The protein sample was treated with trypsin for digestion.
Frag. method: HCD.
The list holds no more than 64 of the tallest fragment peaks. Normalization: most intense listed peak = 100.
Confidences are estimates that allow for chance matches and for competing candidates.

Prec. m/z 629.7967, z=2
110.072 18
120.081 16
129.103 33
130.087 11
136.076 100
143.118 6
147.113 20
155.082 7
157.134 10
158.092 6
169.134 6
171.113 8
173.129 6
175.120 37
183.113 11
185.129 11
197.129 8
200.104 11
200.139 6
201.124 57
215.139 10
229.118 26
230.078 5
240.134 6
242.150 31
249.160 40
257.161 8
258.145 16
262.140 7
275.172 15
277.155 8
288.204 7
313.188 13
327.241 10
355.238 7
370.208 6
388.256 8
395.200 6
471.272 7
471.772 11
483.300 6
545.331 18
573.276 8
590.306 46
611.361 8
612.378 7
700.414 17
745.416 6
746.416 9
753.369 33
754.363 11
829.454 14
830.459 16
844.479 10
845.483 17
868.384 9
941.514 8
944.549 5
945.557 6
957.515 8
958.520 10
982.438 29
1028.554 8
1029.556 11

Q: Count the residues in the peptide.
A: Peptide length = 10 residues.

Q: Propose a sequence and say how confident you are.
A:
1. YLNDYPGNFR | confident

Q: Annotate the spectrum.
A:
136.076,immonium Y
590.306,y5
249.160,a2
175.120,y1
753.369,y6
982.438,y8
120.081,immonium F
277.155,b2
573.276,y5-NH3
158.092,y1-NH3
Looks chimeric with: LAQVVAEPSLTK/2 at m/z 628.37, with y1 147.113, b2 185.129, b3 313.188, y5 545.331, y7 745.416, y8 844.479